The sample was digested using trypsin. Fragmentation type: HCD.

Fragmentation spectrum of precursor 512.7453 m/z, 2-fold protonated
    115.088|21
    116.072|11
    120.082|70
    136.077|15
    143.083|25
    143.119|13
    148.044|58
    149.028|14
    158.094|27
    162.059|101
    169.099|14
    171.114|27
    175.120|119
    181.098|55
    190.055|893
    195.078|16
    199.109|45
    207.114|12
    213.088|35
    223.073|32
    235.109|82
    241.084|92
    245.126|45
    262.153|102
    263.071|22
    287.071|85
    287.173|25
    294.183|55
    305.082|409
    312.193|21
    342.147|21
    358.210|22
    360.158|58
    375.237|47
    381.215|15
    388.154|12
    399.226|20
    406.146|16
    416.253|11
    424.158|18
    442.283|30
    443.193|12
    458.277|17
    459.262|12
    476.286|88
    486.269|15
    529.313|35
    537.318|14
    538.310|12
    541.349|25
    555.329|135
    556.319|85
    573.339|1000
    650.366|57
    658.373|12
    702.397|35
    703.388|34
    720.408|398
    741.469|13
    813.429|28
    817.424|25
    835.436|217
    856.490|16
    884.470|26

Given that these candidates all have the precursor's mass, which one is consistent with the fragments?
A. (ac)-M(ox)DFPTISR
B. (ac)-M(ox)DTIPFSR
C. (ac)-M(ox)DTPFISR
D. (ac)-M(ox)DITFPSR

Answer: A
Totals of matched b and y ions: 10 for A, 6 for B, 7 for C and 6 for D.

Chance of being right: 99%
Assignments: 175.120 -> y1 | 262.153 -> y2 | 375.237 -> y3 | 476.286 -> y4 | 573.339 -> y5 | 287.173 -> y5^2+ | 720.408 -> y6 | 835.436 -> y7 | 190.055 -> b1 | 305.082 -> b2 | 158.094 -> y1-NH3 | 245.126 -> y2-NH3 | 358.210 -> y3-NH3 | 458.277 -> y4-H2O | 459.262 -> y4-NH3 | 555.329 -> y5-H2O | 702.397 -> y6-H2O | 703.388 -> y6-NH3 | 817.424 -> y7-H2O | 241.084 -> b2-CH4SO | 287.071 -> b2-H2O | 388.154 -> b3-CH4SO | 162.059 -> a1 | 424.158 -> a3 | 171.114 -> internal PT-CO | 181.098 -> internal PT-H2O | 199.109 -> internal PT | 294.183 -> internal PTI-H2O | 312.193 -> internal PTI | 360.158 -> internal DFP | 399.226 -> internal PTIS | 120.082 -> imm. F